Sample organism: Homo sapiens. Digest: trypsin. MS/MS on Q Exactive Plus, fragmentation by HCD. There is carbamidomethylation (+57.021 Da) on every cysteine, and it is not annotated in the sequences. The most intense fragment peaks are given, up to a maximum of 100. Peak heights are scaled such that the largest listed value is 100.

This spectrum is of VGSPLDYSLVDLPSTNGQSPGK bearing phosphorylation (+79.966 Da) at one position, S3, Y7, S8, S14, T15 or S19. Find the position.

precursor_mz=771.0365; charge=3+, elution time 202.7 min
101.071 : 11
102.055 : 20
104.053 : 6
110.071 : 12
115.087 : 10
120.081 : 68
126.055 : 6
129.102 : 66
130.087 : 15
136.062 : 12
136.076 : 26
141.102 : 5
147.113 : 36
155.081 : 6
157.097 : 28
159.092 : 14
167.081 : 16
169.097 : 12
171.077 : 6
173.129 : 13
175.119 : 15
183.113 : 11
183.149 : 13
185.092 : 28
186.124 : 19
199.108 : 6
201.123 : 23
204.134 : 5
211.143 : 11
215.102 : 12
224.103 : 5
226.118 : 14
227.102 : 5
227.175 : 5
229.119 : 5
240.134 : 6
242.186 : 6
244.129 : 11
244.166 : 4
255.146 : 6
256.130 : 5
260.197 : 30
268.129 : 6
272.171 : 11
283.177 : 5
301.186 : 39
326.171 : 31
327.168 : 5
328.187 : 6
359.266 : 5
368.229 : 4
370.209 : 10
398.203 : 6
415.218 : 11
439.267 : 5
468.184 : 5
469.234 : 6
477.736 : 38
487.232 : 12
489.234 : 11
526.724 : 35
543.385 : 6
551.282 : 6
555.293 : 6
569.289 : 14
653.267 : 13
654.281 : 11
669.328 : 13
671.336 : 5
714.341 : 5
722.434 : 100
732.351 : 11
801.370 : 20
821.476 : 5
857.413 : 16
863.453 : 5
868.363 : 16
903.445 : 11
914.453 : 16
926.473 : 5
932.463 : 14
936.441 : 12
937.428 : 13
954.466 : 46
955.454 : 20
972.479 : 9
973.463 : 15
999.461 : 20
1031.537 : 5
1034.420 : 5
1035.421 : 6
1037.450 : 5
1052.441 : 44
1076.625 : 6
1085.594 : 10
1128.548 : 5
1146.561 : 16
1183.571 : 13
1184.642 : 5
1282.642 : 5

Supporting ion data: y4+ at 468.184 and y6+ at 653.267. Fit: S19, not T15. It is S19, and not S14, that fits y4+ at 468.184, y6+ at 653.267 and y8+ at 868.363. The fragment evidence, y10++ at 526.724, y8+ at 868.363 and y10+ at 1052.441, agrees with S19 but not with S8. It is on S19, making the peptide VGSPLDYSLVDLPSTNGQS[Phospho]PGK.

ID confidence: 0.99
Annotated peaks:
- Q immonium, 101.071
- a2+, 129.102
- y1-NH3+, 130.087
- Y immonium, 136.076
- y1+, 147.113
- PG internal, 155.081
- b2+, 157.097
- SP-H2O internal, 167.081
- SL-CO internal, 173.129
- SL-H2O internal, 183.113
- PL-CO internal, 183.149
- SP internal, 185.092
- y2-H2O+, 186.124
- SL internal, 201.123
- y2+, 204.134
- PL internal, 211.143
- VD internal, 215.102
- b3-H2O+, 226.118
- LD internal, 229.119
- b3+, 244.129
- y3-H2O+, 283.177
- y3+, 301.186
- PLD internal, 326.171
- LVD internal, 328.187
- y4-H3PO4+, 370.209
- SLVD internal, 415.218
- y4+, 468.184
- y10-H3PO4++, 477.736
- PLDY internal, 489.234
- y10++, 526.724
- b6-H2O+, 551.282
- y6-H3PO4+, 555.293
- b6+, 569.289
- y6+, 653.267
- y7-H3PO4+, 669.328
- b7-H2O+, 714.341
- b7+, 732.351
- b8-H2O+, 801.370
- y9-H3PO4+, 857.413
- y8+, 868.363
- b9-H2O+, 914.453
- b9+, 932.463
- y10-H3PO4+, 954.466
- b10+, 1031.537
- y10-H2O+, 1034.420
- y10-NH3+, 1035.421
- y10+, 1052.441
- b11-H2O+, 1128.548
- b11+, 1146.561